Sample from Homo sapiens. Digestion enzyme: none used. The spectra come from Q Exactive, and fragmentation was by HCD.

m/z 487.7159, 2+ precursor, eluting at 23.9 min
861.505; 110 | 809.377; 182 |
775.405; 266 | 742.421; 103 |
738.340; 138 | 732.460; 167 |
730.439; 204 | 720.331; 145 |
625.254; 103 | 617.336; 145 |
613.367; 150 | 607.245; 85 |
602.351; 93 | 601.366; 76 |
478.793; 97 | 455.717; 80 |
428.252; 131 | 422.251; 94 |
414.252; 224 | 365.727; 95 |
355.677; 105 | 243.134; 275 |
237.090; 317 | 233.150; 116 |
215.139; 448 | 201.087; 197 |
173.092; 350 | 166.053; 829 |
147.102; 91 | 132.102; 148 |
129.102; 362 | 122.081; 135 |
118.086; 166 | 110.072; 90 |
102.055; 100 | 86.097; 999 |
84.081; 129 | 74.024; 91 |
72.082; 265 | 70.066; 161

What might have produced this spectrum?
AEHGETLAM[+15.9949] (very strong)

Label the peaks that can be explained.
imm L/I 86.10, y1 166.05, internal-TL 215.14, a2 173.09, y2 237.09, b2 201.09, b8 809.38, b7-H2O 720.33, b7 738.34, b6 625.25, imm E 102.06, imm H 110.07, b6-H2O 607.25, parent-CH4SO^2+ 455.72

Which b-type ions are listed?
b2, b6, b7 and b8.

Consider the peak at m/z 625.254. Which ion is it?
m/z 625.254 = b6; the first 6 residues (AEHGET), charge 1+.

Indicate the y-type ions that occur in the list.
y1 and y2.

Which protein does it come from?
N-alpha-acetyltransferase 15, NatA auxiliary subunit (NAA15, Q9BXJ9), residues 43 to 51 (shared; other genes: 1).